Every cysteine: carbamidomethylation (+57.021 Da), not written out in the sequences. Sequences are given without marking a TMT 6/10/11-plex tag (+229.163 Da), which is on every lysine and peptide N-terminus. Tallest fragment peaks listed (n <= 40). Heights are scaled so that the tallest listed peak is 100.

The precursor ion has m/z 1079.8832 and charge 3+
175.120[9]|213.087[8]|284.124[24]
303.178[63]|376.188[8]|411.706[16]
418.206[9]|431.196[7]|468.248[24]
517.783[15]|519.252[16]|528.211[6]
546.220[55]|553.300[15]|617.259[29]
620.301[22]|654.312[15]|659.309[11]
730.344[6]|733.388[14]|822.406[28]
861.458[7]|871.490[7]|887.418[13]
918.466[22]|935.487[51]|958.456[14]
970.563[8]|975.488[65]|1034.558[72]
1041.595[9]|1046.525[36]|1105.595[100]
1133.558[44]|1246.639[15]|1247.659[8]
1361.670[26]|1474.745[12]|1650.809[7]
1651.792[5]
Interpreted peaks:
175.120,y1
303.178,y2
418.206,y3
519.252,y4
620.301,y5
733.388,y6
918.466,y8
975.488,y9
1046.525,y10
1133.558,y11
1246.639,y12
1361.670,y13
1474.745,y14
654.312,b3
822.406,b5
935.487,b6
1034.558,b7
1105.595,b8
1650.809,b13
958.456,y9-17
871.490,b6-64
970.563,b7-64
1041.595,b8-64
213.087,int PD
284.124,int APD
376.188,int FDI
431.196,int PDAF
546.220,int PDAFD
659.309,int PDAFDI
Best match: YM[Oxidation]NPAIVAPDAFDIIDLSAGGQLTTDQR, 0.99
Calculated monoisotopic mass: 3236.6226 Da | Mass error: +1.6 ppm | Share of listed intensity explained: 84% | Bond coverage: 19 of 27 | From protein: IQ motif containing GTPase activating protein 1 (Iqgap1, A0A8I6AJK7) | Location: 1314-1341 | Taxon: Rattus norvegicus | Observed mass: 3236.628 Da | Residues the ladder does not order: Y1-N3, P4-A5, P9-D13, G21-Q22

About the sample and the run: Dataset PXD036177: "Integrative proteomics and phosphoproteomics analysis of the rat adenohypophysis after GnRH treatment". The sample analysed here came from Rattus norvegicus. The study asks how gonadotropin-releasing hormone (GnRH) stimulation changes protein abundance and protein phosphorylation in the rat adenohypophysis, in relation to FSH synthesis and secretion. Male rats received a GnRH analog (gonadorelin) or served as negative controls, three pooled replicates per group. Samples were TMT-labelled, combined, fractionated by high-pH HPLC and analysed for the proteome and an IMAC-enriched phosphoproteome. Enzyme: trypsin. Which instrument and fragmentation? Q Exactive HF and HCD.